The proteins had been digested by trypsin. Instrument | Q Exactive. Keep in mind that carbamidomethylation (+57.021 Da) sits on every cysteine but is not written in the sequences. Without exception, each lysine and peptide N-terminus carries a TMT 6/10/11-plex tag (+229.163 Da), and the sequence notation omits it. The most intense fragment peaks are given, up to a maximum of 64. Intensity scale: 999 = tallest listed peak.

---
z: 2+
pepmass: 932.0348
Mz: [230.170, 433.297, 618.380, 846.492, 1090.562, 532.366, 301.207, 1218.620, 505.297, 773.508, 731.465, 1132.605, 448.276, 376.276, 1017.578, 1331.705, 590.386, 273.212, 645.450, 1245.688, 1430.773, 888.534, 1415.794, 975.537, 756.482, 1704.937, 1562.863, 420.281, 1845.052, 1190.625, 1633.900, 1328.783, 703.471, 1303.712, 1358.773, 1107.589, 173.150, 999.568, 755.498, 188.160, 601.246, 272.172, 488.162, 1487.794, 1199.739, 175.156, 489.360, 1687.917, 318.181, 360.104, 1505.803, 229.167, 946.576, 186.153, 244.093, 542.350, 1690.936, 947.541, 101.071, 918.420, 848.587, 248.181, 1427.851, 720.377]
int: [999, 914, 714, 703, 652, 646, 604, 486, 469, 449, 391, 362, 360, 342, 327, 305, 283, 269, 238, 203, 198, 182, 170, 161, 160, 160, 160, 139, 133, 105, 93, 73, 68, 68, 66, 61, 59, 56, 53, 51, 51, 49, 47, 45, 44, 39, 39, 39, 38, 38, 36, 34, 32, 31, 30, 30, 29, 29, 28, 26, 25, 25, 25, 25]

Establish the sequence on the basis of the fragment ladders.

Precursor record: m/z 932.0348 | charge 2+ | neutral mass 1862.055 Da.

For the y series, read from the C-terminus and start from water plus a proton (19.018):
y1 376.276: +357.258 = K(+229.16)
y2 433.297: +57.021 = G
y3 532.366: +99.069 = V
y4 645.450: +113.084 = L/I
y5 773.508: +128.058 = Q
y6 888.534: +115.026 = D
y7 1017.578: +129.044 = E
y8 1132.605: +115.027 = D
y9 1245.688: +113.083 = L/I
y10 1358.773: +113.085 = L/I
y11 1415.794: +57.021 = G
y12 1562.863: +147.069 = F
Remainder from the last y ion to MH+: 300.20 = A with the terminal +229.16

Starting from a proton (1.007), the b series reads from the N-terminus:
b1 301.207: +300.200 = A with the terminal +229.16
b2 448.276: +147.069 = F
b3 505.297: +57.021 = G
b4 618.380: +113.083 = L/I
b5 731.465: +113.085 = L/I
b6 846.492: +115.027 = D
b7 975.537: +129.045 = E
b8 1090.562: +115.025 = D
b9 1218.620: +128.058 = Q
b10 1331.705: +113.085 = L/I
b11 1430.773: +99.068 = V
b12 1487.794: +57.021 = G
Gap from the last b ion to MH+ - H2O: 357.26 = K(+229.16)

The peptide comes out as AFGLIDEDQIVGK, calculated mass 1862.056 Da. These steps cannot tell L from I.

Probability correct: 0.99
Ions assigned:
Imm-Q 101.071
intact tag 230.170
int DQ 244.093
a1 273.212
b1 301.207
int FGL 318.181
int DED 360.104
y1 376.276
a2 420.281
y2 433.297
b2 448.276
int DEDQ 488.162
b3 505.297
y3 532.366
a4 590.386
b4 618.380
y4 645.450
a5 703.471
b5 731.465
y5-NH3 756.482
y5 773.508
b6 846.492
y6 888.534
a7 947.541
b7 975.537
y7-H2O 999.568
y7 1017.578
b8 1090.562
y8 1132.605
a9 1190.625
b9 1218.620
y9 1245.688
a10 1303.712
b10 1331.705
y10 1358.773
y11 1415.794
b11 1430.773
b12 1487.794
y12 1562.863